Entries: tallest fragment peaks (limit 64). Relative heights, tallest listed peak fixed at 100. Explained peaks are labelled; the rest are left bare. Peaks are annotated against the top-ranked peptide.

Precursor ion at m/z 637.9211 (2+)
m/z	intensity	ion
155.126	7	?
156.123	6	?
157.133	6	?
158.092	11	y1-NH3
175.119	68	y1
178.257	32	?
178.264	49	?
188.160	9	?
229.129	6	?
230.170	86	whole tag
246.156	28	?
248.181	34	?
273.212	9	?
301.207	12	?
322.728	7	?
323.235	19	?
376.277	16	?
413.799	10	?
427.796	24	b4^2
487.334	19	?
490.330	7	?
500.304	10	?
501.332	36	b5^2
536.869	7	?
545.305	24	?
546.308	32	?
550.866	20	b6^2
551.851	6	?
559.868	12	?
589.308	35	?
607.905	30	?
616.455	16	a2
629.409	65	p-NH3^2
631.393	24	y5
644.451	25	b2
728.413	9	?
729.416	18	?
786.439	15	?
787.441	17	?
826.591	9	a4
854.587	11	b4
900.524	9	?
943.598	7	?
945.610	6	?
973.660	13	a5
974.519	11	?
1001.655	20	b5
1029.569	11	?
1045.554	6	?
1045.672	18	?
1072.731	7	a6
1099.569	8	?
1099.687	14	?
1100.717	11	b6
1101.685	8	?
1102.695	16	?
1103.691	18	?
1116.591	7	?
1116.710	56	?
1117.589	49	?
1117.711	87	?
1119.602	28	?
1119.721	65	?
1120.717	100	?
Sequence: [TMT6plex]-GK[TMT6plex]PLFVR (fair)
Precursor neutral mass: 1273.828 Da

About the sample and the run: The sample was sourced from Cricetulus griseus. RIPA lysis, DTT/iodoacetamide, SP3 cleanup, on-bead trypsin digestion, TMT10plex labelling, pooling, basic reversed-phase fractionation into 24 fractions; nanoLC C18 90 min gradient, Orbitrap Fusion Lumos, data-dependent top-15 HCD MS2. Recorded for this sample: tmt channels: CHO-K1-IgG cells, CHL-YN-IgG cells, lung tissue (triplicates); fraction: 23. Proteolytic enzyme: trypsin. Peptides were fragmented with HCD and the spectra were recorded on Orbitrap Fusion Lumos.